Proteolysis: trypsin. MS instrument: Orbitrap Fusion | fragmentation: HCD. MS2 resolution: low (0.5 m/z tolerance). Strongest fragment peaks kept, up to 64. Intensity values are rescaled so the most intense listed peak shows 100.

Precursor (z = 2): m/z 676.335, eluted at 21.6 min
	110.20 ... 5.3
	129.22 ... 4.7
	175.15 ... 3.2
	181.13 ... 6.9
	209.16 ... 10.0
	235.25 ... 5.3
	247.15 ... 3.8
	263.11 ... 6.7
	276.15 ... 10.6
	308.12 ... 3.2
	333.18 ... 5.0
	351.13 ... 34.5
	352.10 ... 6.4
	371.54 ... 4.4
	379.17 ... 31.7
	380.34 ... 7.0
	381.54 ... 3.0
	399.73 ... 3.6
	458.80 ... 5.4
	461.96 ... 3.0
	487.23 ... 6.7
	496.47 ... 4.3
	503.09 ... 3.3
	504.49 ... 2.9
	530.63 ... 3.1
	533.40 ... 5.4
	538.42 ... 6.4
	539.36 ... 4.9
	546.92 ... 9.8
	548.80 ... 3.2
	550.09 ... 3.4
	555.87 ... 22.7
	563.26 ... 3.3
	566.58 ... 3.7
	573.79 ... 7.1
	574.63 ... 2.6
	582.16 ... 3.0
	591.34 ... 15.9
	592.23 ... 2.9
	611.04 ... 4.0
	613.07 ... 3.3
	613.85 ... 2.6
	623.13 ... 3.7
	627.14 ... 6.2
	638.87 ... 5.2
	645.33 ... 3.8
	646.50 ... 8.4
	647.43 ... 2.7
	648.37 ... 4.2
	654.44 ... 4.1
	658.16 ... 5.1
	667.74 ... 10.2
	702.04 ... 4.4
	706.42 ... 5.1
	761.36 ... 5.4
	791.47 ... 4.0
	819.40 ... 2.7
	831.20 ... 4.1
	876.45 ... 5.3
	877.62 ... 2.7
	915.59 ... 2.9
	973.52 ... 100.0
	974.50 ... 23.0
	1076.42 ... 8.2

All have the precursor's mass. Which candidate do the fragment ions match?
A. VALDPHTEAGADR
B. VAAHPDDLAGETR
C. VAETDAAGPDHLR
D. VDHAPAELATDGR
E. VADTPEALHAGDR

The answer is B, VAAHPDDLAGETR. The b and y ion matches total 4 for A, 18 for B, 4 for C, 7 for D and 6 for E.

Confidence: 99%
Ion assignments: 175.15: y1+; 276.15: y2+; 533.40: y5+; 646.50: y6+; 761.36: y7+; 876.45: y8+; 973.52: y9+; 555.87: y10++; 379.17: b4+; 591.34: b6+; 706.42: b7+; 819.40: b8+; 1076.42: b11+; 546.92: y10-H2O++; 351.13: a4+; 791.47: a8+; 110.20: Imm-H; 380.34: b4+ M+1; 592.23: b6+ M+1; 647.43: y6+ M+1; 877.62: y8+ M+1; 974.50: y9+ M+1